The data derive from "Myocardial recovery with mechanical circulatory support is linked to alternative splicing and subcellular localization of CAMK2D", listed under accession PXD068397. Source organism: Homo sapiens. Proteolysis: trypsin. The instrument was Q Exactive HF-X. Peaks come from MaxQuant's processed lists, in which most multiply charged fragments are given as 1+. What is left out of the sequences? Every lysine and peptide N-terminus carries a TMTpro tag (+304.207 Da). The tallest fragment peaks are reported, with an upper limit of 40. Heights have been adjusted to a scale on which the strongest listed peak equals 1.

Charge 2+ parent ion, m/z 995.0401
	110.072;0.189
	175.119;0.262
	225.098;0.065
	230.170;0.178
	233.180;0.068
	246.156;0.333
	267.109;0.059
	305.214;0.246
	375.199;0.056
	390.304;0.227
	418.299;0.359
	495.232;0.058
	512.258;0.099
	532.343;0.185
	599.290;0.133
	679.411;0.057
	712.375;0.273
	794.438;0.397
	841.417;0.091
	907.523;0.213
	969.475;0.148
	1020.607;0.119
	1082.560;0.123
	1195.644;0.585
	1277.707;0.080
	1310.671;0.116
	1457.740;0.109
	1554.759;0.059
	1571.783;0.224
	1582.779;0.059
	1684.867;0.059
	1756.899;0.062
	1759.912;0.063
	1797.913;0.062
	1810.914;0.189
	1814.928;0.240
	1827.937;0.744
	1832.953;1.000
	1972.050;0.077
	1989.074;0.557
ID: LNFDLIQELSHEAR
Confidence in the match: 0.99
PTMs: only the fixed ones; Molecular formula: C82[13C]7H142N22[15N]2O27; Theoretical neutral mass: 1988.0652 Da; Precursor mass error: +0.2 ppm; Intensity explained: 66%; Source protein: Myosin-binding protein C, cardiac-type (MYBPC3, Q14896); Protein positions: 821-834; Protein's organism: Homo sapiens; Precursor neutral mass: 1988.066 Da; Order taken from the database: none
Labelled peaks: 110.072 immonium H | 175.119 y1 | 225.098 internal-SH | 246.156 y2 | 267.109 internal-HE | 305.214 intact tag | 375.199 y3 | 390.304 a1 | 418.299 b1 | 495.232 y4-NH3 | 512.258 y4 | 532.343 b2 | 599.290 y5 | 679.411 b3 | 712.375 y6 | 794.438 b4 | 841.417 y7 | 907.523 b5 | 969.475 y8 | 1020.607 b6 | 1082.560 y9 | 1195.644 y10 | 1277.707 b8 | 1310.671 y11 | 1457.740 y12 | 1554.759 y13-NH3 | 1571.783 y13 | 1989.074 prec